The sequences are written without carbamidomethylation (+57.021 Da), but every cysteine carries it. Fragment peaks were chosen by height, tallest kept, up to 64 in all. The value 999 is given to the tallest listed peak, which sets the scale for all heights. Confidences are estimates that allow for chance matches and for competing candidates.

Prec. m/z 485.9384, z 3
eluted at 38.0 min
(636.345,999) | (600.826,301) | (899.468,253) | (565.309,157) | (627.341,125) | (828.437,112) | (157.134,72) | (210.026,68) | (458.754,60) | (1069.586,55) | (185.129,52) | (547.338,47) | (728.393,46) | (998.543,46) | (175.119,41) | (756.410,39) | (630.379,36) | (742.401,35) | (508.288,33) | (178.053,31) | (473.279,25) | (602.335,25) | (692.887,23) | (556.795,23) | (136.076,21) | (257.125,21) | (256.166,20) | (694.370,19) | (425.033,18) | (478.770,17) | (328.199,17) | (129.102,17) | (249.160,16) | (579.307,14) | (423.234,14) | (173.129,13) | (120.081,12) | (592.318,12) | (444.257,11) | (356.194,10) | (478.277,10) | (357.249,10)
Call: ALAANVASREQGLR
Conf.: confident, 99%
Calculated monoisotopic mass: 1454.7954 Da
Precursor mass error: -1.4 ppm
Backbone bonds with an ion: 9 of 13
Source protein: Glycosyltransferase subfamily 4-like N-terminal domain-containing protein (CHLRE_12g516550v5, A0A2K3D3T2)
Location: 355-368
Protein's organism: Chlamydomonas reinhardtii
Observed mass: 1454.793 Da
Assigned peaks:
175.119,y1
473.279,y4
423.234,y7++
458.754,y8++
508.288,y9++
565.309,y10++
600.826,y11++
636.345,y12++
692.887,y13++
185.129,b2
256.166,b3
328.199,y3-NH3
828.437,y7-NH3
899.468,y8-NH3
998.543,y9-NH3
556.795,y10-NH3++
592.318,y11-NH3++
627.341,y12-H2O++
157.134,a2
257.125,internal-AAN
356.194,internal-AANV

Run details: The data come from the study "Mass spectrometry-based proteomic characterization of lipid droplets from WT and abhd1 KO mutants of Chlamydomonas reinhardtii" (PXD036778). The sample was prepared from Chlamydomonas reinhardtii. Lipid droplets were isolated from nitrogen-starved Chlamydomonas reinhardtii wild type and two abhd1 insertional knockout mutants. Label-free proteomics compares the LD protein composition between the mutants and wild type, with three replicates each. Experimental condition: material: isolated lipid droplets; treatment: nitrogen starvation; genotype: abhd1-1 knockout. Protease: trypsin. The data come from Q Exactive HF.